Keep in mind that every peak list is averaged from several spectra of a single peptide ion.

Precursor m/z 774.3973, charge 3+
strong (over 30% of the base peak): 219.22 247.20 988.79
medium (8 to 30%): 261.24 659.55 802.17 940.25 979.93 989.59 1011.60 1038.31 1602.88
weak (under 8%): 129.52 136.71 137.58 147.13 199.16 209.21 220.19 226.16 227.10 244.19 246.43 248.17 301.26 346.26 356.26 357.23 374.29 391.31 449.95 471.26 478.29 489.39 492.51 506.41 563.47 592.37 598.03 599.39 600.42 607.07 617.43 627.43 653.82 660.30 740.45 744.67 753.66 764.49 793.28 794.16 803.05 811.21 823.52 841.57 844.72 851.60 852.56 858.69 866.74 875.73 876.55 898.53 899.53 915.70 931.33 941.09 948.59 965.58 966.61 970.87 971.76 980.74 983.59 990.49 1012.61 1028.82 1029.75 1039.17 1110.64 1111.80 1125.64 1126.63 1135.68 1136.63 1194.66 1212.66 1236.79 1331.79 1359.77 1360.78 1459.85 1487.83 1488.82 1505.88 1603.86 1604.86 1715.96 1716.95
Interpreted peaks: 147.13 -> y1, 261.24 -> y2, 374.29 -> y3, 489.39 -> y4, 617.43 -> y5, 764.49 -> y6, 851.60 -> y7, 965.58 -> y8, 1135.68 -> y10, 1236.79 -> y11, 1505.88 -> y13, 753.66 -> y13^2, 811.21 -> y14^2, 875.73 -> y15^2, 940.25 -> y16^2, 988.79 -> y17^2, 659.55 -> y17^3, 1038.31 -> y18^2, 1111.80 -> y19^2, 247.20 -> b2, 346.26 -> b3, 244.19 -> y2-17, 471.26 -> y4-18, 600.42 -> y5-17, 1331.79 -> y12-18, 1602.88 -> y14-18, 802.17 -> y14-18^2, 219.22 -> a2, 979.93 -> y17-18^2 or y17-17^2, 852.56 -> y7 13C, 966.61 -> y8 13C, 1136.63 -> y10 13C
ID: VFVPEEDRLTGINSFQDINK
Chance of being right: 0.99
Chemical formula: C103H161N27O34; Theoretical neutral mass: 2320.1699 Da; Share of listed intensity explained: 64%; Cleavages seen: 17 of 19

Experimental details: Sample: Zea mays. Precursors were fragmented using HCD. Fragment m/z values are accurate only to about 0.5.